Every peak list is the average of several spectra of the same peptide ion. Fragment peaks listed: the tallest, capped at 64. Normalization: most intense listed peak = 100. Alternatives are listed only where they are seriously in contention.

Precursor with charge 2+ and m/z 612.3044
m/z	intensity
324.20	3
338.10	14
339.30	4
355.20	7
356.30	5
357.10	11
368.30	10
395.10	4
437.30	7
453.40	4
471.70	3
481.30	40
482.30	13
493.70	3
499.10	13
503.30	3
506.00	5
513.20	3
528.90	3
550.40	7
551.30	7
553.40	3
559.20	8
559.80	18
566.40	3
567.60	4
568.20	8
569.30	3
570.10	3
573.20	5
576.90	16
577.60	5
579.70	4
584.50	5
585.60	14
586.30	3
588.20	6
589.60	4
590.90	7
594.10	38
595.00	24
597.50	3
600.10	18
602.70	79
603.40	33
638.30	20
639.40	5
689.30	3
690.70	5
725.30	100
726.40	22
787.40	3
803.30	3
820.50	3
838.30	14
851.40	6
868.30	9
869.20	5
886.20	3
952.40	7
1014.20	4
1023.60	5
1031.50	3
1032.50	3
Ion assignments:
* 338.10 = y2 +YR
* 437.30 = y3 +V
* 551.30 = y4 +N
* 638.30 = y5 +S
* 725.30 = y6 +S
* 838.30 = y7 +I
* 952.40 = y8 +N
* 1023.60 = y9 +A
* 499.10 = b5
* 586.30 = b6 +S
* 787.40 = b8 +SN
* 481.30 = b5-H2O
* 568.20 = b6-H2O
* 868.30 = b9-H2O
* 1031.50 = b10-H2O
* 603.40 = precursor-H2O++
* 482.30 = b5-H2O iso1
* 639.40 = y5 iso1
* 726.40 = y6 iso1
Leading candidate: EAANISSNVYR (very high)
Residues whose order the peaks leave open: E1-A2, Y10-R11

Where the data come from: Source species: Schizosaccharomyces pombe. Fragmentation was done with CID. Fragment tolerance: 0.5 m/z.